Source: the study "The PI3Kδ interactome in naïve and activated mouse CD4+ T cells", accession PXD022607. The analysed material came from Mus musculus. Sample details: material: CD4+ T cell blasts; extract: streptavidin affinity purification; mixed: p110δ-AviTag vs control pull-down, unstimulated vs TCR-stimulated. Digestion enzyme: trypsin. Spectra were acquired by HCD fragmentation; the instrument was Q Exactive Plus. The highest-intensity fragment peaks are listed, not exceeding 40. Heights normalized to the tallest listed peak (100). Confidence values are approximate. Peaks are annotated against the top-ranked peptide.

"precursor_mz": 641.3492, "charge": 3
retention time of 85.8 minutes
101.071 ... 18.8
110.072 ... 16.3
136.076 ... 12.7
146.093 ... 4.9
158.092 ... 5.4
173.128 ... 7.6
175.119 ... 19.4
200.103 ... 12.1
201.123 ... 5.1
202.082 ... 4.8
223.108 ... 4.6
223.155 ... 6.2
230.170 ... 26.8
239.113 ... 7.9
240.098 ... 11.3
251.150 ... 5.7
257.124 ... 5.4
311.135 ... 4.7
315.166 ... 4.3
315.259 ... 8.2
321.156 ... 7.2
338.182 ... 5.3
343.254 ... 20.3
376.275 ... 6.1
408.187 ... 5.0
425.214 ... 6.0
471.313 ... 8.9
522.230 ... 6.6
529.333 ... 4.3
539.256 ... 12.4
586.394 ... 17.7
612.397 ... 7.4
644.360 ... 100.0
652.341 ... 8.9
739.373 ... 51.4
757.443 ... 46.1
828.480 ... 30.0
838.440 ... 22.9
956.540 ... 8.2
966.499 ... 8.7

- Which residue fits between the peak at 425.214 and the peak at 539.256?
  The residue mass of asparagine (N) is 114.043, which matches the gap of 114.042.

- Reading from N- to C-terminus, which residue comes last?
  Arginine (R)

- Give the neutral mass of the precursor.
  1921.026 Da; that is (m/z − 1.00728) times 3.

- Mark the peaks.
  644.36 → b3
739.37 → y6
757.44 → b4
828.48 → b5
230.17 → cleaved tag
838.44 → y7
343.25 → b1
175.12 → y1
101.07 → immonium Q
136.08 → immonium Y
539.26 → y4
200.10 → int. AQ
652.34 → y5
966.50 → y8
315.26 → a1
956.54 → b6
173.13 → int. SL-CO
321.16 → y2-NH3
522.23 → y4-NH3
425.21 → y3
257.12 → int. QQ
158.09 → y1-NH3
338.18 → y2
201.12 → int. SL
408.19 → y3-NH3
202.08 → int. NS
529.33 → b2
315.17 → int. QVS

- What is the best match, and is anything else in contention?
  (tmt)-IWDLAQQVSLNSYR
Confidence: almost certain
Runners-up: n/a

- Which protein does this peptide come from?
  Methylosome protein WDR77 (Wdr77, Q99J09), residues 151 to 164.

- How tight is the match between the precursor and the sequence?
  Since the calculated m/z is 641.3493, the error works out to -0.1 ppm.